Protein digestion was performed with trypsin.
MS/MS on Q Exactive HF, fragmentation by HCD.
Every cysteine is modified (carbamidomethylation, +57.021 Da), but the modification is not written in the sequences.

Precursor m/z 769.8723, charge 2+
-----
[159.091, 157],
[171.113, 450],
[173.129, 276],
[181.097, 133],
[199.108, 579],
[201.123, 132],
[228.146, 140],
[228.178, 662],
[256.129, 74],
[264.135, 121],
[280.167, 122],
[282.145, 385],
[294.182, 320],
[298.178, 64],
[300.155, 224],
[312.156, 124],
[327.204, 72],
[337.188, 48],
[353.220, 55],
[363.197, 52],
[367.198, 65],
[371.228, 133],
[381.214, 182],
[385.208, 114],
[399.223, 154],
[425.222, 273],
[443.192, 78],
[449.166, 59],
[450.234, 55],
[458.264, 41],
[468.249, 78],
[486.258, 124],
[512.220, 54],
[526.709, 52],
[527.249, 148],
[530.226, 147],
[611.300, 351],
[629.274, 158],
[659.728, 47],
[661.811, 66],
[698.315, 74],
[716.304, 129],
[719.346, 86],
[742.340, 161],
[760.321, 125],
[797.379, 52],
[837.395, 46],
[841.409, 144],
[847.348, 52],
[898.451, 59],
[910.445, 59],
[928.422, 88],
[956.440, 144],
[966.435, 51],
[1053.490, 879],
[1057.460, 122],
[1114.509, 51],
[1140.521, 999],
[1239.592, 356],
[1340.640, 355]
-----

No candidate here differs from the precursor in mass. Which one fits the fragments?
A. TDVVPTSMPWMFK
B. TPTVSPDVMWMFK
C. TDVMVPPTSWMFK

Select B (TPTVSPDVMWMFK). Per candidate, the matched b and y ions number 5 for A, 16 for B and 6 for C.

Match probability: 99%
Labelled peaks:
y2: 294.182
y3: 425.222
y4: 611.300
y5: 742.340
y6: 841.409
y7: 956.440
y8: 1053.490
y8^2: 527.249
y9: 1140.521
y10: 1239.592
y11: 1340.640
y12^2: 719.346
b2: 199.108
b3: 300.155
b4: 399.223
b5: 486.258
y11-18^2: 661.811
b2-18: 181.097
b3-18: 282.145
b4-18: 381.214
b5-18: 468.249
a2: 171.113
a4: 371.228
a5: 458.264
int(TV-28): 173.129
int(TV): 201.123
int(PTV-18): 280.167
int(PTV): 298.178
int(PDV): 312.156
int(PTVS): 385.208
int(PDVM): 443.192
int(MWM): 449.166
int(PDVMW): 629.274
imm W: 159.091